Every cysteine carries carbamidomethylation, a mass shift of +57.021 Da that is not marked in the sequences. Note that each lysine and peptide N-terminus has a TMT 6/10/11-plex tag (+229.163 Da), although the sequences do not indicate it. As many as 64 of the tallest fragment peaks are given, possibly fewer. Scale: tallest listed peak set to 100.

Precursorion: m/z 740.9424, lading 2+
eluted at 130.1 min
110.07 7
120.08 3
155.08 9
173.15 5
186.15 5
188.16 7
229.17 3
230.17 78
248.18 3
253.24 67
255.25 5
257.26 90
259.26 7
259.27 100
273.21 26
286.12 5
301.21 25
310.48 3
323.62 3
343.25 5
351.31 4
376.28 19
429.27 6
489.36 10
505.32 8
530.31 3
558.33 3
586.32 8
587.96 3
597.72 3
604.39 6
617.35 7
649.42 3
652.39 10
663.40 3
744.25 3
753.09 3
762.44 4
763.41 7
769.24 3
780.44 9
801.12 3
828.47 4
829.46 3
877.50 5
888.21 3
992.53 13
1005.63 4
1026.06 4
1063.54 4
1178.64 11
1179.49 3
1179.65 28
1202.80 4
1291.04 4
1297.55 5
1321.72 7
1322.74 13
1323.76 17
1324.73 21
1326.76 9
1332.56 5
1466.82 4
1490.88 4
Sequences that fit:
* AQTSFIDLK - 99%
Modified residues: only the fixed ones; Precursor mass error: -0.0 ppm; Intensity explained: 27%; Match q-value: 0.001; From protein: ATP-dependent RNA helicase DDX1 (MGAL_10B094337, A0A8B6GJL8); Neutral mass: 1479.870 Da; Order not fixed by the main ion series: F5-I6
Marked peaks: imm(F) at 120.08; tag ion at 230.17; a(1) at 273.21; b(1) at 301.21; y(1) at 376.28; b(2) at 429.27; y(2) at 489.36; b(3) at 530.31; y(3) at 604.39; b(4) at 617.35; b(6) at 877.50; b(7) at 992.53

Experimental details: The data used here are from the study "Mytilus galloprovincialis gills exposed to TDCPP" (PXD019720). Biological source: Mytilus galloprovincialis. Recorded for this sample: run type: fraction series; material: gills; mixed conditions: control, solvent control (acetone) and TDCPP 10 µg/L at 7 and 28 days; extract: high pH reversed-phase peptide fraction; fraction: fraction 6. Digestion: trypsin. The instrument in this experiment was LTQ Orbitrap Elite.